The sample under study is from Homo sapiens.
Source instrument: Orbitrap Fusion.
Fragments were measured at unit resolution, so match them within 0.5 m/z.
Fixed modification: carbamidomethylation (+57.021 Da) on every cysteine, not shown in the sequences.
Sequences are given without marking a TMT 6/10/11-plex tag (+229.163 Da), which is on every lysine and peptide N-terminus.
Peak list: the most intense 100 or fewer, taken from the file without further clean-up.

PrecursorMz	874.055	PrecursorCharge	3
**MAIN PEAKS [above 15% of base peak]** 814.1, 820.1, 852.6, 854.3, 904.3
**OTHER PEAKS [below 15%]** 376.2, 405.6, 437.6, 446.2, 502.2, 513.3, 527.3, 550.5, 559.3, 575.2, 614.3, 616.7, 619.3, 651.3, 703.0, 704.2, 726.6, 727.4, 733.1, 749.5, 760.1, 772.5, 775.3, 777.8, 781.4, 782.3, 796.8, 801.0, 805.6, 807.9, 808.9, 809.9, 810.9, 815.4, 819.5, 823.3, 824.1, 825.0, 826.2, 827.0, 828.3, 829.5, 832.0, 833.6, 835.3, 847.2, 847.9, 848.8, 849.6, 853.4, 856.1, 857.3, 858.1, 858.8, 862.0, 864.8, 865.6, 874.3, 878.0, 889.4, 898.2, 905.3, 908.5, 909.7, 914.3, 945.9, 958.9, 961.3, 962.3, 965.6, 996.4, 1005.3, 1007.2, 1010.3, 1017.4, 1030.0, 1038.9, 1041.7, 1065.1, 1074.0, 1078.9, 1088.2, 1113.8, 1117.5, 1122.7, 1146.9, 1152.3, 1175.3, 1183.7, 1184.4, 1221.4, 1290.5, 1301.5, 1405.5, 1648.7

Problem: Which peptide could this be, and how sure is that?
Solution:
1. TDEEAEGPYS(ph)DNEM(ox)LTHK [very high]

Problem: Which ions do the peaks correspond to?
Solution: 376.2 y1, 513.3 y2, 614.3 y3, 727.4 y4, 437.6 y5++, 559.3 y7++, 616.7 y8++, 858.8 y12++, 446.2 b2, 704.2 b4, 775.3 b5, 904.3 b6, 961.3 b7, 1221.4 b9, 1301.5 y9-H3PO4, 651.3 y9-H3PO4++, 781.4 y11-H3PO4++, 809.9 y12-H3PO4++, 1038.9 y16-H3PO4++, 1290.5 b10-H3PO4, 1405.5 b11-H3PO4, 825.0 b13-H3PO4++, 864.8 b13-H2O++, 898.2 b14-H3PO4++, 1074.0 b17-H3PO4++, 905.3 b6 isotope, 962.3 b7 isotope

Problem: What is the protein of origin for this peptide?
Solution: Receptor expression-enhancing protein 3 (REEP3, Q6NUK4), residues 201 to 218.

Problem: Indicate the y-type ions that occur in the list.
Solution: y1, y2, y3, y4, y5, y7, y8 and y12.